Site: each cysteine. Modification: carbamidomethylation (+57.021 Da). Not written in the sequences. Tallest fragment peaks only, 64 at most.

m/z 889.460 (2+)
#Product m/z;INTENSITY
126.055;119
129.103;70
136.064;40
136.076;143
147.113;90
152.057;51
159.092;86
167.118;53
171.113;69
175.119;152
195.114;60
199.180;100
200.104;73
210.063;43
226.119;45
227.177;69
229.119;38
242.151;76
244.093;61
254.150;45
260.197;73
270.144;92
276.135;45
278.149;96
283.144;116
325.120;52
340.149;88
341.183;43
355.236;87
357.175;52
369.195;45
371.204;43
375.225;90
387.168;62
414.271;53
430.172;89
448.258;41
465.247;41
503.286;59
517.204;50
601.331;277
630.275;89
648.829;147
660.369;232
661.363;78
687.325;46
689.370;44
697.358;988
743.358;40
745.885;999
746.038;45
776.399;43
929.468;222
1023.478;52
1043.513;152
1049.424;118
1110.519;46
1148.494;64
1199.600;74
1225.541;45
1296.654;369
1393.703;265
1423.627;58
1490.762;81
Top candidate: VSTPPPGVNPGDGSELVR (confidence 0.90)
Molecular formula: C76H124N22O27; Theoretical neutral mass: 1776.9006 Da; Cleavages seen: 8 of 17; From protein: Tensin homolog (tns-1, H2L045); Species: Caenorhabditis elegans; Stretches of unproven order: V1-T3, G7-V8, P10-D12, G13-V17
Identified fragments: 745.885 = y15 2+, 697.358 = y14 2+, 1296.654 = y13, 1393.703 = y14, 660.369 = y6, 929.468 = y9, 175.119 = y1, 1043.513 = y10, 648.829 = y13 2+, 270.144 = b3-H2O, 1490.762 = y15, 1199.600 = y12, 195.114 = PP internal, 167.118 = PP-CO internal, 254.150 = PGV internal, 465.247 = PPGVN internal, 448.258 = PPPGV internal
Probable second peptide in the scan: ILQFQVSDESEMSHK, charge 2, m/z 889.43; its peaks: 147.113 = y1, 227.177 = b2, 355.236 = b3, 371.204 = y3, 1049.424 = y9, 1148.494 = y10

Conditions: Species in the dataset: Caenorhabditis elegans and Homo sapiens. The study examines how metazoan cells clear proteins made by stop codon readthrough into the 3′UTR, involving the BAG6 chaperone complex and the ribosome collision sensor GCN1. Proteomics covers affinity pull-downs (GFP-Trap interactome and mRNA pull-down of a YFP reporter) from C. elegans and samples from human HEK293 cells. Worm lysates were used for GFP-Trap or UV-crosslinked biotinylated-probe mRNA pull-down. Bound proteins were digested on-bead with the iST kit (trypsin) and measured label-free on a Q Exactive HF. The digest was prepared with trypsin. Instrument = Q Exactive HF; fragmentation = HCD.